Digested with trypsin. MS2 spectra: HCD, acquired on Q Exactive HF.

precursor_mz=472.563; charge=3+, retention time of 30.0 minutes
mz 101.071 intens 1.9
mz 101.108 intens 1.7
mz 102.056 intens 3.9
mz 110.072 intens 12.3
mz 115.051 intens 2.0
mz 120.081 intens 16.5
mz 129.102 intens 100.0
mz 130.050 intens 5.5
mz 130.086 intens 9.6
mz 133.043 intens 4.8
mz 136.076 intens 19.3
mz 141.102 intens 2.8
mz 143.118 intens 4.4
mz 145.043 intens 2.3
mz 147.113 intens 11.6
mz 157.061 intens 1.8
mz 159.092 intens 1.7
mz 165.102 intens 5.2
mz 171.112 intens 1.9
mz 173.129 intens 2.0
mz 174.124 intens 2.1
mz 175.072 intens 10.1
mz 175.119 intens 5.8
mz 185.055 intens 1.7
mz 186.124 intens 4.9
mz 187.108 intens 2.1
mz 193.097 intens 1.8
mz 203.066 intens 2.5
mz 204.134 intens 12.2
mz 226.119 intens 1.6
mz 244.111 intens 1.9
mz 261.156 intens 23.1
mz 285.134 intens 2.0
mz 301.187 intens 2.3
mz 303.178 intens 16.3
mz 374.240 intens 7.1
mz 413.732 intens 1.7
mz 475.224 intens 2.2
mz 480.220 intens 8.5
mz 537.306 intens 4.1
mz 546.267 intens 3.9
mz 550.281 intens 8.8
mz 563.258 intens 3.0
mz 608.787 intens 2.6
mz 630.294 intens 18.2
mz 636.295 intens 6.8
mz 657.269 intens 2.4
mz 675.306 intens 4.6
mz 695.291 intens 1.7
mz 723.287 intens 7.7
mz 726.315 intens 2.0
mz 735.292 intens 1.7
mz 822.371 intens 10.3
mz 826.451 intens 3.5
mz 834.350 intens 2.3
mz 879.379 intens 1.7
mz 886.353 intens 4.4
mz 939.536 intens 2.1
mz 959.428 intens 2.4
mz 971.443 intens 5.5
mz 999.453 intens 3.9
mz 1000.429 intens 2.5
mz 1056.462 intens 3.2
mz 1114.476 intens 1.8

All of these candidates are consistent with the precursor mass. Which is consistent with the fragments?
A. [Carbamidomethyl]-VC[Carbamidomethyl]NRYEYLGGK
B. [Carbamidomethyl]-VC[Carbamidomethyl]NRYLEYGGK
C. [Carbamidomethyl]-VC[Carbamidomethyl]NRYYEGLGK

Result: A, [Carbamidomethyl]-VC[Carbamidomethyl]NRYEYLGGK. Match counts for b and y ions: 8 for A, 5 for B and 5 for C.

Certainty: very likely, 85%
Assignments:
129.102: a1
261.156: y3
136.076: Imm-Y
630.294: y10++
204.134: y2
147.113: y1
130.086: y1-NH3
550.281: y9++
374.240: y4
186.124: y2-H2O
133.043: Imm-C(cam)
143.118: internal LG-CO
537.306: y5
102.056: Imm-E
563.258: internal NRYE
187.108: y2-NH3
285.134: b4-H2O++
115.051: internal GG
171.112: internal LG
879.379: b6
101.108: Imm-K